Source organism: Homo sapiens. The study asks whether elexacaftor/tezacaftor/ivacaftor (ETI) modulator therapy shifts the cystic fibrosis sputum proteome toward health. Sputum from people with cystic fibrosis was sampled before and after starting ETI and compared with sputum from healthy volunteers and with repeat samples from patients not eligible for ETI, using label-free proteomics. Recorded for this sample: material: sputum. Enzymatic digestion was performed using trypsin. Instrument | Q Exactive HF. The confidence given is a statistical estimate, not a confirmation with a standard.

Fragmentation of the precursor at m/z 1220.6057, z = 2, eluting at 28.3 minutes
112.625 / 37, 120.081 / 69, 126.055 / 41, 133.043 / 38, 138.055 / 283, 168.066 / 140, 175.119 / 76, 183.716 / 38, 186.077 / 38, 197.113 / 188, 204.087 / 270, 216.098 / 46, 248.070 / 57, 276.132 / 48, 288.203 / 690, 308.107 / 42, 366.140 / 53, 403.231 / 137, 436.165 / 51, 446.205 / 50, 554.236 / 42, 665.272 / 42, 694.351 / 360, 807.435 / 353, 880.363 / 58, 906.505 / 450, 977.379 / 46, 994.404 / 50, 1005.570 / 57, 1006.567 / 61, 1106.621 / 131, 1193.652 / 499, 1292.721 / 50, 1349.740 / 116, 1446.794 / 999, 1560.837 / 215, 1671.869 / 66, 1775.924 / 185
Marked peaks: 175.12 y1, 288.20 y2, 403.23 y3, 694.35 y6, 807.44 y7, 906.51 y8, 1005.57 y9, 1106.62 y10, 1193.65 y11, 1292.72 y12, 1349.74 y13, 1446.79 y14, 1560.84 y15, 1775.92 y17, 665.27 b6, 880.36 b8, 994.40 b9, 1671.87 y16-NH3, 977.38 b9-NH3, 216.10 int QS, 248.07 int SC[Carbamidomethyl], 276.13 int FQ, 308.11 int C[Carbamidomethyl]F, 436.17 int C[Carbamidomethyl]FQ, 120.08 Imm-F, 133.04 Imm-C(cam), 1006.57 y9 isotope
Peptide call: AASC[Carbamidomethyl]FQSQNPGVSTVVLGAYDLR
Posterior probability: 90%
Mods: carbamidomethylation on C4 | Calculated mass: 2439.1853 Da | Mass error: +4.7 ppm | Backbone bonds with an ion: 14 of 22 | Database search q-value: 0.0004 | From protein: Azurocidin (AZU1, P20160) | Precursor neutral mass: 2439.197 Da | Specificity: one end was not made by the enzyme